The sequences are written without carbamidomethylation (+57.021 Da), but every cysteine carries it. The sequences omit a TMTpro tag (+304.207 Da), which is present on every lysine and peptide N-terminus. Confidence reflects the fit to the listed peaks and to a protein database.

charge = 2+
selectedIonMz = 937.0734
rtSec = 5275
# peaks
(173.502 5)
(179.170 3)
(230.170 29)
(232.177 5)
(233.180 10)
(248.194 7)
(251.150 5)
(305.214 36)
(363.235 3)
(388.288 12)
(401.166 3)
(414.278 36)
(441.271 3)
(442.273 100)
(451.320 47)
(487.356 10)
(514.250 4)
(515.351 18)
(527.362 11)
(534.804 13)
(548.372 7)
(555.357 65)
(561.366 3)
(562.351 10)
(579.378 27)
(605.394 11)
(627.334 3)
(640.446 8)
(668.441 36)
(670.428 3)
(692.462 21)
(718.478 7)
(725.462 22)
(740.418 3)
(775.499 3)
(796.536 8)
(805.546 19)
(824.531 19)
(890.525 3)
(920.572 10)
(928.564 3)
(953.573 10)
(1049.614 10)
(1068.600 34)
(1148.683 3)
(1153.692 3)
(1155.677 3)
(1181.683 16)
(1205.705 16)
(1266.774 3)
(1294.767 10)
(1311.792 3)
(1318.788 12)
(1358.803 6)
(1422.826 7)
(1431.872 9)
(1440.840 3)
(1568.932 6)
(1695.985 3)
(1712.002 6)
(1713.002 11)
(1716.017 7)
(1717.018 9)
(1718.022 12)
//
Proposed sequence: HLLGVEDLLQK [confident, 99%]
Modifications: only the fixed ones | Molecular formula: C73[13C]14H147N17[15N]4O23 | Protein match: Spectrin beta chain (Sptbn1, A6JQC5)
What each peak is: 442.27 = b1 | 555.36 = b2 | 451.32 = y1 | 305.21 = tag ion | 668.44 = b3 | 414.28 = a1 | 1068.60 = b7 | 579.38 = y2 | 725.46 = b4 | 692.46 = y3 | 805.55 = y4 | 824.53 = b5 | 1181.68 = b8 | 1205.71 = y8 | 534.80 = b7^2+ | 1318.79 = y9 | 527.36 = a2 | 1294.77 = b9 | 1049.61 = y6 | 562.35 = y2-NH3 | 953.57 = b6 | 920.57 = y5 | 1431.87 = y10 | 640.45 = a3 | 796.54 = a5 | 1422.83 = b10 | 1148.68 = y7 | 1153.69 = a8 | 561.37 = y2-H2O | 1266.77 = a9 | 401.17 = int. GVED | 928.56 = precursor-NH3^2+

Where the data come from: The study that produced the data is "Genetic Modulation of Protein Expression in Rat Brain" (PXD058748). The sample is from Rattus norvegicus. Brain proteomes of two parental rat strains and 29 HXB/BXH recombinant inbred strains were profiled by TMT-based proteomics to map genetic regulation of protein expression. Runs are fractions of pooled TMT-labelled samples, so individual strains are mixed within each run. Sample conditions: material: whole brain. Protein digestion was performed with trypsin. Which instrument and fragmentation? Orbitrap Fusion and HCD.